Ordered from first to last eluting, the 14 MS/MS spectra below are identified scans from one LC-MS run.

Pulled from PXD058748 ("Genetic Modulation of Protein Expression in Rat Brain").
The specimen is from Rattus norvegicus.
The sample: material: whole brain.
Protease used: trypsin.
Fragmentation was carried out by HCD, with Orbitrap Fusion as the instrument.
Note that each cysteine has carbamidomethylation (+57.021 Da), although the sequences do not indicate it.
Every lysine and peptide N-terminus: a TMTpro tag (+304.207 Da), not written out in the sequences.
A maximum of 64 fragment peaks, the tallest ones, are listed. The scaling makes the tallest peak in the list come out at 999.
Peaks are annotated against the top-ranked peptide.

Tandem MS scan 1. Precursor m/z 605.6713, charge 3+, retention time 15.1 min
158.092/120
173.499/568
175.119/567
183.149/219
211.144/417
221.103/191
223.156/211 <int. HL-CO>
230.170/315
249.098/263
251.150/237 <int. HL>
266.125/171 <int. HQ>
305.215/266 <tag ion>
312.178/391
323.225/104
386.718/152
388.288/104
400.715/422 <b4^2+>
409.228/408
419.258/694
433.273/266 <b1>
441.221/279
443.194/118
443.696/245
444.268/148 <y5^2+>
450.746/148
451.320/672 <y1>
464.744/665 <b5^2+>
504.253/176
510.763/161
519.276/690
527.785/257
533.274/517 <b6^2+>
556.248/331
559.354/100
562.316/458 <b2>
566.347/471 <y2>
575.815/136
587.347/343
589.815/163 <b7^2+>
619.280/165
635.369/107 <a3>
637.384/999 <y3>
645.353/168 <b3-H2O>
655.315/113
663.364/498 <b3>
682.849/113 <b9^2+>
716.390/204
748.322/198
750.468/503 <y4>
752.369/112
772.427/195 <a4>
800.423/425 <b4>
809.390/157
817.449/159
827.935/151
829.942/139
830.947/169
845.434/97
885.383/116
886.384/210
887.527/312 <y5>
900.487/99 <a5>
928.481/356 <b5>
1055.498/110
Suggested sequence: QETHQHLADK (high, 99%)
Formula: C66[13C]14H129N19[15N]4O24
Intensity explained: 47%
From protein: Small ribosomal subunit protein uS5m (Mrps5, D3ZYT2)
Protein positions: 358-367

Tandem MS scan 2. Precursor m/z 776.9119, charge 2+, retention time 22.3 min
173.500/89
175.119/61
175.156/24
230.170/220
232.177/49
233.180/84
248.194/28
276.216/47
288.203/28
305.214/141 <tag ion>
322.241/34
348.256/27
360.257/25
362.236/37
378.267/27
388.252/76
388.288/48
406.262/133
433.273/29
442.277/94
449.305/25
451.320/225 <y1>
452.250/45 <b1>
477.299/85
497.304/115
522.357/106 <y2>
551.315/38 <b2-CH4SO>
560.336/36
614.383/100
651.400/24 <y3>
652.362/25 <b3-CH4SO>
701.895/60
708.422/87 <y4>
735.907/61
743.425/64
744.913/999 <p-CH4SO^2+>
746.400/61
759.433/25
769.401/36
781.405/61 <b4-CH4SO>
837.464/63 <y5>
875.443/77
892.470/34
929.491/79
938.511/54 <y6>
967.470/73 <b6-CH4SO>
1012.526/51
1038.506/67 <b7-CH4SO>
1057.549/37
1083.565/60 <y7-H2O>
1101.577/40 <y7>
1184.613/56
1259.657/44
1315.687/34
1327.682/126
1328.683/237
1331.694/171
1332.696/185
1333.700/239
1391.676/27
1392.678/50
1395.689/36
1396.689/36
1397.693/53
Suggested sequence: M[Oxidation]YTEGEAK (fairly high, 90%)
Formula: C55[13C]14H111N11[15N]4O22S
Intensity explained: 38%
From protein: Acylphosphatase-2 (Acyp2, P35745)
Protein positions: 23-30

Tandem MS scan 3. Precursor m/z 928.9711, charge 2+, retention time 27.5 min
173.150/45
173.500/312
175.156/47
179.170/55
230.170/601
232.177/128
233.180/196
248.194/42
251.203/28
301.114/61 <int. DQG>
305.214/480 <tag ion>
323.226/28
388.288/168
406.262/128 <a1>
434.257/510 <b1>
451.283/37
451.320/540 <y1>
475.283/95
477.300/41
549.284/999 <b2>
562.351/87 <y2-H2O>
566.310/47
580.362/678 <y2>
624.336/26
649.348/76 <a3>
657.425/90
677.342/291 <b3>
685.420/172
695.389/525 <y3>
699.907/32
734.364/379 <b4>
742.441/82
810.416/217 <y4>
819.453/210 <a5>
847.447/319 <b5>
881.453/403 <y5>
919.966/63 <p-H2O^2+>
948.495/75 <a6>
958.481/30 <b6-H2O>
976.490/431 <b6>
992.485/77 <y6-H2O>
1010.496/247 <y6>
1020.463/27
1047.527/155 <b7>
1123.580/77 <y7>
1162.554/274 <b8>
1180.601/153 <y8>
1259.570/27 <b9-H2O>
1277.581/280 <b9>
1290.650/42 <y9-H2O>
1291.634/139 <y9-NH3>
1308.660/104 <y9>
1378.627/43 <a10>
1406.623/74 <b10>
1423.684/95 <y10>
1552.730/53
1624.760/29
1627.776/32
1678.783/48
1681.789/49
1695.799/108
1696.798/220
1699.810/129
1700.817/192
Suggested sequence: EDQGLEADDEK (high, 99%)
Formula: C65[13C]14H127N15[15N]4O31
Intensity explained: 72%

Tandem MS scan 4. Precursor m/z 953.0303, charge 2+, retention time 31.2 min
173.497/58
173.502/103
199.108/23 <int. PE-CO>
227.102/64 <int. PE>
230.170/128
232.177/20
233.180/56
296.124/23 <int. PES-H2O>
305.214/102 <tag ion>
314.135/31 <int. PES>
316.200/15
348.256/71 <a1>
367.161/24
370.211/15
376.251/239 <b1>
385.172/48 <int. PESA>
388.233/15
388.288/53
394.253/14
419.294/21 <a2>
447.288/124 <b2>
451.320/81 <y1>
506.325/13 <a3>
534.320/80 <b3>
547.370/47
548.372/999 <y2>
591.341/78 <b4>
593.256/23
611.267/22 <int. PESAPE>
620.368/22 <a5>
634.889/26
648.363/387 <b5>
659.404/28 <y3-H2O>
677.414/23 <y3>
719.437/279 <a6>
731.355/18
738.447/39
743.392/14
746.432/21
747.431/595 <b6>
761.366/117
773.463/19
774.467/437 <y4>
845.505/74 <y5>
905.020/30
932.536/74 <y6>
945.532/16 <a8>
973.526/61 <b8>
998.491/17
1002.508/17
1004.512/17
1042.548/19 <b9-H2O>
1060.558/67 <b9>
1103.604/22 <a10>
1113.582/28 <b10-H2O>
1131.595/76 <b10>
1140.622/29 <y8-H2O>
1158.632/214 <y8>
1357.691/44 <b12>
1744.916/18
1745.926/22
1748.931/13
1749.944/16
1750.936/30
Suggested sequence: AASGGVPESAPEPK (high, 99%)
Formula: C71[13C]14H139N17[15N]4O27
Intensity explained: 82%
From protein: Potassium/sodium hyperpolarization-activated cyclic nucleotide-gated channel 3 (Hcn3, Q9JKA8)
Protein positions: 31-44

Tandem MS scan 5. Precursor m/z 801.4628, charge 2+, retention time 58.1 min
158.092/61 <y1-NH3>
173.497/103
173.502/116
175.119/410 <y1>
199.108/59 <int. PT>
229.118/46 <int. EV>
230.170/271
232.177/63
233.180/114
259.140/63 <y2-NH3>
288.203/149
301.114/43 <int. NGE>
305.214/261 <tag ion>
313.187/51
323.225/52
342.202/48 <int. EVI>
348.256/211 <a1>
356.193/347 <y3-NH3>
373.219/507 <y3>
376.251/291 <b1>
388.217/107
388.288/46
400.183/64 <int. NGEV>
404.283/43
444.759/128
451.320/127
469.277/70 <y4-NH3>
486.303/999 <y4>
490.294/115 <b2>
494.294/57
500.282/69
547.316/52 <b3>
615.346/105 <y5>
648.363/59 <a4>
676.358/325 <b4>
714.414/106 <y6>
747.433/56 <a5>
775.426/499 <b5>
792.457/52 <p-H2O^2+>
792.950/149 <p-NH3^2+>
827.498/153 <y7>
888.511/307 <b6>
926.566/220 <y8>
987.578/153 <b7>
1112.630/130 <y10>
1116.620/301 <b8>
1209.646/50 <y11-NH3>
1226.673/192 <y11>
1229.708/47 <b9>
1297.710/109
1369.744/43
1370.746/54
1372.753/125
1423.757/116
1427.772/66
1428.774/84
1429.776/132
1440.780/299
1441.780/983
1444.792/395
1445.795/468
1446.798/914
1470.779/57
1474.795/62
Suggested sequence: ANGEVIVEIPTR (high, 99%)
Formula: C64[13C]7H121N17[15N]2O22
Intensity explained: 55%
From protein: Neuroendocrine convertase 1 (Pcsk1, P28840)
Protein positions: 481-492

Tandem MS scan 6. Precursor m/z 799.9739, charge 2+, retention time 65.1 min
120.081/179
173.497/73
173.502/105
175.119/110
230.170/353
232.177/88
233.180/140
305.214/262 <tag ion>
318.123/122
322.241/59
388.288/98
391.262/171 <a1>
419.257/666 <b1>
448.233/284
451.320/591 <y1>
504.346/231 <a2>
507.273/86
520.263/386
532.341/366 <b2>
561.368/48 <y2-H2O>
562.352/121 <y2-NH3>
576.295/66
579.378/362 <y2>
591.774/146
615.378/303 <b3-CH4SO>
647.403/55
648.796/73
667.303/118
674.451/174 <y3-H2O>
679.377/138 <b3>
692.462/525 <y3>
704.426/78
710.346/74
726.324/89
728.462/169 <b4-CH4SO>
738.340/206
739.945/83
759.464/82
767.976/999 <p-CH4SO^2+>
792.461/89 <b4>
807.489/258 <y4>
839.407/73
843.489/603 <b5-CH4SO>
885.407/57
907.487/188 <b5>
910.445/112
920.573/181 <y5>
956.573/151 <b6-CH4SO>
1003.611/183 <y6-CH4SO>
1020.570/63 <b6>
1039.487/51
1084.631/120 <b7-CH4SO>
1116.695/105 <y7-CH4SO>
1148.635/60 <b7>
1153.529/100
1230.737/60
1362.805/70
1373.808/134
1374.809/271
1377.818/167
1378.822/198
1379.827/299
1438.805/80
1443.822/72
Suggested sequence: NLM[Oxidation]IDIQK (high, 99%)
Formula: C58[13C]14H125N13[15N]4O20S
Intensity explained: 59%
From protein: Cell adhesion molecule 1 (Cadm1, Q6AYP5)
Protein positions: 149-156

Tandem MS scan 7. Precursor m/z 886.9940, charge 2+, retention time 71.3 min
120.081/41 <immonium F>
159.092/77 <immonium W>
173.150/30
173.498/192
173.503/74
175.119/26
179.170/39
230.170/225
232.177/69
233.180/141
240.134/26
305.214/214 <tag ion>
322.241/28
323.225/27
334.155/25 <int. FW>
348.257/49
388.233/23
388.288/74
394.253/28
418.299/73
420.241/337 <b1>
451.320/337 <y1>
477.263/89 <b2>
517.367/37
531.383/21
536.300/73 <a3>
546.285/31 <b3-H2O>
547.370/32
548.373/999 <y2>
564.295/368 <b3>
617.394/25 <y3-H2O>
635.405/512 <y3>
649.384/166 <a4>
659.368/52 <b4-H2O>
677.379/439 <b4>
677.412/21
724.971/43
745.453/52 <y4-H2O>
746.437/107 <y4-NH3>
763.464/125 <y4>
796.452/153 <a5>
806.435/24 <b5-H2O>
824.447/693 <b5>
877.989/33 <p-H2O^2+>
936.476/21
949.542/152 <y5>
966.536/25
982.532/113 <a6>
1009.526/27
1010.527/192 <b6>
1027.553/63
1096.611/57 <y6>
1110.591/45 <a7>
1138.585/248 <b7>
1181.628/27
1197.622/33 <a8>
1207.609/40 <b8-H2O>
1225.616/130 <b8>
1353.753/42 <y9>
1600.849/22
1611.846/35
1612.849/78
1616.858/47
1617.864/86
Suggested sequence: DGSLFWQSPK (high, 99%)
Formula: C70[13C]14H127N15[15N]4O22
Intensity explained: 78%
From protein: Ubiquitin-like modifier activating enzyme 6 (Uba6, A0ABK0LTY5)
Protein positions: 994-1003

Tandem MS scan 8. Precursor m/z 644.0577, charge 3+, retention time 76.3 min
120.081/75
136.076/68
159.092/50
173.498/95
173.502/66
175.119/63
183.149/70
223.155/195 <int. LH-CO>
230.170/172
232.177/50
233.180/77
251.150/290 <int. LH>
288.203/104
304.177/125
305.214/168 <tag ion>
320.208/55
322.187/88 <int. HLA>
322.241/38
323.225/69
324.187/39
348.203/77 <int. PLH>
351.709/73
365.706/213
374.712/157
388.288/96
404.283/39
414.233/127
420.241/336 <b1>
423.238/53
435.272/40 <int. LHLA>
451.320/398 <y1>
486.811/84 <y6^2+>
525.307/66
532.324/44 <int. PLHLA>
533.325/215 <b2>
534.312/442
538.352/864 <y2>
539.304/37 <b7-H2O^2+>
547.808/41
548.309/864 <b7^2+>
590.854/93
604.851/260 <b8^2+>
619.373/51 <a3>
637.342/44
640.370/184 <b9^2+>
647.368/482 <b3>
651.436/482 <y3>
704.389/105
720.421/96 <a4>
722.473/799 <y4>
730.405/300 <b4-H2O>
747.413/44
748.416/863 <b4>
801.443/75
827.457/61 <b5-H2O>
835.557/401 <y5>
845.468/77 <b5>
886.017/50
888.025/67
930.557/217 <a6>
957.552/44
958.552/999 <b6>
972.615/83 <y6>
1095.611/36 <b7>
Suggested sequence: DLNTPLHLAISK (high, 99%)
Formula: C75[13C]14H150N18[15N]4O24
Intensity explained: 75%

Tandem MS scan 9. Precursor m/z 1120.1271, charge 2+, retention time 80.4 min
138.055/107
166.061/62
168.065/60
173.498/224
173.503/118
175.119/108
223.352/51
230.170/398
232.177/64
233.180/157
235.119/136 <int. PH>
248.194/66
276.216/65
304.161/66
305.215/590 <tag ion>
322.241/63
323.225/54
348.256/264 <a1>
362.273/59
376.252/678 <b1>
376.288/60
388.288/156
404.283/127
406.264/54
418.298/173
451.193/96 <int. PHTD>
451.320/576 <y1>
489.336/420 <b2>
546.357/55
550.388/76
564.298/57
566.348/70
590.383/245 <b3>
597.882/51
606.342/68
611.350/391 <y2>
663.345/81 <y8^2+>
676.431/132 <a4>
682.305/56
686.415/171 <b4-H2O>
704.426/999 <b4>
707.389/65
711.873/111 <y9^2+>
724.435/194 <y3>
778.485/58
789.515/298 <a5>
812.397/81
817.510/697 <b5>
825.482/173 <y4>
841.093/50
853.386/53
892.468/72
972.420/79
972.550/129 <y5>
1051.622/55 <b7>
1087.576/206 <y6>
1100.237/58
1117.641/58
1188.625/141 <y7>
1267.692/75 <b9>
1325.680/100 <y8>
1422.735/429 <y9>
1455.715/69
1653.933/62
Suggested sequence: ALTNLPHTDFTLCK (high, 99%)
Formula: C88[13C]14H165N21[15N]4O28S
Intensity explained: 68%
From protein: Eukaryotic translation initiation factor 3 subunit K (Eif3k, A0A8I6AIB7)
Protein positions: 73-86

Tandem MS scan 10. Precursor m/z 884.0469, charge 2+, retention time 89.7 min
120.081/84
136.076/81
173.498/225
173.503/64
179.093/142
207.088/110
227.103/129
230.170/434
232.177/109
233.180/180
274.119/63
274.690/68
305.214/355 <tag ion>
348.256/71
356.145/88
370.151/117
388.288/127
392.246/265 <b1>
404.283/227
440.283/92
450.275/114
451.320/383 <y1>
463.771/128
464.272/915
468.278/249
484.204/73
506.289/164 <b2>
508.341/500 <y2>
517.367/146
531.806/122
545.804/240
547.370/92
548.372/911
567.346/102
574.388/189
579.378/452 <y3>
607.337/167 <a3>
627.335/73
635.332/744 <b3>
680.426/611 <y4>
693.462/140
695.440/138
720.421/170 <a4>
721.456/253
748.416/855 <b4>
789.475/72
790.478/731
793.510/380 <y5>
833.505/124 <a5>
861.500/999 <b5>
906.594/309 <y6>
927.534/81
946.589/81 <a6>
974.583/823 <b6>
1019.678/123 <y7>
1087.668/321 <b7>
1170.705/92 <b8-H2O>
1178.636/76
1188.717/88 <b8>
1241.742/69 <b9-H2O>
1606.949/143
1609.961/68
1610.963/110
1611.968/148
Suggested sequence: SNELLLLTAGK (high, 99%)
Formula: C67[13C]14H141N15[15N]4O23
Intensity explained: 51%
From protein: Similar to CG31122-PA (Predicted) (C9h2orf69, A6IP35)
Protein positions: 64-74

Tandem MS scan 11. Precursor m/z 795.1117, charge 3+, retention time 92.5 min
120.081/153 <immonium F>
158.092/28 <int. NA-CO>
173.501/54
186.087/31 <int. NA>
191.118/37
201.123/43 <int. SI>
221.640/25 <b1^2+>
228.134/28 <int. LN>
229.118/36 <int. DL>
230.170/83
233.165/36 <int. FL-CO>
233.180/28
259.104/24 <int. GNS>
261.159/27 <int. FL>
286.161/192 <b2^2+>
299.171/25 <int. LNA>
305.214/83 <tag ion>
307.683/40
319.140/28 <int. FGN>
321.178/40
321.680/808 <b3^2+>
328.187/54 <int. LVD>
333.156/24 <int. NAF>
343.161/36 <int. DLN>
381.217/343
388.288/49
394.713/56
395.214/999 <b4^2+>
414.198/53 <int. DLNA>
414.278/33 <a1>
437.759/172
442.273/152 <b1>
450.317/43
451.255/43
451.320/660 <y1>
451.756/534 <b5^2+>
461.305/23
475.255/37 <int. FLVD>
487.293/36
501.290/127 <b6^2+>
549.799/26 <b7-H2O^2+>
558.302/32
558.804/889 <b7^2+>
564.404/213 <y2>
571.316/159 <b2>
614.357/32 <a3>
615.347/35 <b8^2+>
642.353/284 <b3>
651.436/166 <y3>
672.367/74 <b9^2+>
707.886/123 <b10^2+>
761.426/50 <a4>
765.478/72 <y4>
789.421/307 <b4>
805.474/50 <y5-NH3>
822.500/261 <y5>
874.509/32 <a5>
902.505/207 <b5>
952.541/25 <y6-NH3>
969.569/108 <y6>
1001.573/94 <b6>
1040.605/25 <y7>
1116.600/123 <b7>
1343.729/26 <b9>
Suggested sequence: HEAFLVDLNAFGNSIK (high, 99%)
Formula: C97[13C]14H173N23[15N]4O30
Intensity explained: 88%
From protein: Spectrin alpha chain, erythrocytic 1 (Spta1, D4A678)
Protein positions: 939-954

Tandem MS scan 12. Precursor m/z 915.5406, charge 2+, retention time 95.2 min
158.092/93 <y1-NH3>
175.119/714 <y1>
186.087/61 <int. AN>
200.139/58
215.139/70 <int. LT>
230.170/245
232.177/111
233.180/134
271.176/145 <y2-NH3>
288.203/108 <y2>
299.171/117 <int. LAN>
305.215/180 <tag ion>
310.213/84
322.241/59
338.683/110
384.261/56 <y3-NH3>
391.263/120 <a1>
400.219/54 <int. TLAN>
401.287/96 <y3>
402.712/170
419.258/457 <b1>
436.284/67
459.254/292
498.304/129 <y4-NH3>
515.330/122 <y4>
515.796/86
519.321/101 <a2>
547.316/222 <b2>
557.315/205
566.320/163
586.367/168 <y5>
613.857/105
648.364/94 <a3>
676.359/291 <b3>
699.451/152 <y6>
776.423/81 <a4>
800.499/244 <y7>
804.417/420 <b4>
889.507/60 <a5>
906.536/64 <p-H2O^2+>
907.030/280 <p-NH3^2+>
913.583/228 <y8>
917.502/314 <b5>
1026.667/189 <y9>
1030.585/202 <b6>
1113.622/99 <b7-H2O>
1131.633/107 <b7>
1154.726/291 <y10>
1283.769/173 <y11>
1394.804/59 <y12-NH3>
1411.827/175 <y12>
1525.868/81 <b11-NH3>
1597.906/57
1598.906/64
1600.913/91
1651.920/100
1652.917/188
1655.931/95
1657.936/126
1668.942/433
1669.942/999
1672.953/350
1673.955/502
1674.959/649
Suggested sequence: NQEQLLTLANILR (high, 99%)
Formula: C74[13C]7H141N21[15N]2O24
Intensity explained: 54%
From protein: Heme-binding protein 2 (Hebp2, A6JPA3)
Protein positions: 149-161

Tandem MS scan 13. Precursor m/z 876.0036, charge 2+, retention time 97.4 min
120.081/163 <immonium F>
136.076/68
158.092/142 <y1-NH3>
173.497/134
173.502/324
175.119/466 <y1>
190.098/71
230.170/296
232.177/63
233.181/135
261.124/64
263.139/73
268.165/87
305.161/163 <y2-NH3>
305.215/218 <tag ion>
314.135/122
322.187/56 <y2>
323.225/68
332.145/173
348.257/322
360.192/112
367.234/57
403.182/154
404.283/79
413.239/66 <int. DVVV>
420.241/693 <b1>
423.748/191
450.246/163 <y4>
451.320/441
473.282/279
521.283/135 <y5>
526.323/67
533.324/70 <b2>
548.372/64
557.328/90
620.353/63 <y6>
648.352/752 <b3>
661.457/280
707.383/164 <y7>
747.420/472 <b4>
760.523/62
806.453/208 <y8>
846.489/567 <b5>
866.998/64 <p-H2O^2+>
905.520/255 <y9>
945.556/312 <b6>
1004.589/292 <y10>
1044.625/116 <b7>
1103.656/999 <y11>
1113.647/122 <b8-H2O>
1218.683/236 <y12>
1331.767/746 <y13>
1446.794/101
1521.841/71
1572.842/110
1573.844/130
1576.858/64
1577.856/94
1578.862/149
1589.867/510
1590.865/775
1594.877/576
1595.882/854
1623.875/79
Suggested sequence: DLDVVVVSVAGAFR (high, 99%)
Formula: C73[13C]7H132N18[15N]2O23
Intensity explained: 51%

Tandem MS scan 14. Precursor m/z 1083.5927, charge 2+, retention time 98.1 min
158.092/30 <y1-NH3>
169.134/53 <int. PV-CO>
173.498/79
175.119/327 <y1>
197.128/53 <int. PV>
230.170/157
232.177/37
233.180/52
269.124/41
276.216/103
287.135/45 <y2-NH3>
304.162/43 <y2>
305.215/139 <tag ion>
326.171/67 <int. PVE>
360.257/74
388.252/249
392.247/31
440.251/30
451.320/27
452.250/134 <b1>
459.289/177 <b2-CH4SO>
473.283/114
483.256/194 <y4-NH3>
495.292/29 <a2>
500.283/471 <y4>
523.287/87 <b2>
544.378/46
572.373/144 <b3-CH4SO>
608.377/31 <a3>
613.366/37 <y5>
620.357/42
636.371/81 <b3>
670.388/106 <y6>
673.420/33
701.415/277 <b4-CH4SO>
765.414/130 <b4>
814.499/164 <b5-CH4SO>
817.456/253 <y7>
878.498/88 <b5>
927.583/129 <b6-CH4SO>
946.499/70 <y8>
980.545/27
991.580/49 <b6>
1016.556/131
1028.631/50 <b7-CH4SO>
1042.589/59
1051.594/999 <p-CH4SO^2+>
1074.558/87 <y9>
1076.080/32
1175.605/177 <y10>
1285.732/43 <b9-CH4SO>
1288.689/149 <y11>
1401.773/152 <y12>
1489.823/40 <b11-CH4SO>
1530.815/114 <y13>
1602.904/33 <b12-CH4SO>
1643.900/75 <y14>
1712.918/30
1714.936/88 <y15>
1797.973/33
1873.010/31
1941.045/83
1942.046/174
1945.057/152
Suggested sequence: M[Oxidation]ALELLTQEFGIPVER (high, 99%)
Formula: C91[13C]7H161N21[15N]2O29S
Intensity explained: 74%
From protein: Alanine--tRNA ligase, cytoplasmic (Aars1, P50475)
Protein positions: 117-132